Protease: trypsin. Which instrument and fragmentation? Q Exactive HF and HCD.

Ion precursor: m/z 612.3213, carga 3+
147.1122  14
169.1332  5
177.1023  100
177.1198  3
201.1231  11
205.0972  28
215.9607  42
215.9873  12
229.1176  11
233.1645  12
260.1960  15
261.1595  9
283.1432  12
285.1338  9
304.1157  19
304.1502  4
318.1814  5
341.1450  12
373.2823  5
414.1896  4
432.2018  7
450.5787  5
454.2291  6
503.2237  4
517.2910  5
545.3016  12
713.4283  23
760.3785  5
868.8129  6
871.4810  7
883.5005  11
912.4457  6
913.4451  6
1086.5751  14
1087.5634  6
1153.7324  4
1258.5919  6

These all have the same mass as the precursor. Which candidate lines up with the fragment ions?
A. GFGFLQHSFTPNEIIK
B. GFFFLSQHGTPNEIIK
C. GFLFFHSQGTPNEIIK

GFLFFHSQGTPNEIIK, option C.

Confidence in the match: 0.99
Fragment annotation: 177.10 is a2, 205.10 is b2, 713.43 is y6, 260.20 is y2, 147.11 is y1, 1086.58 is y10, 341.15 is internal PNE, 233.16 is internal FL-CO, 285.13 is internal FH, 261.16 is internal FL, 432.20 is internal FFH, 871.48 is y8, 454.23 is internal PNEI, 373.28 is y3, 318.18 is b3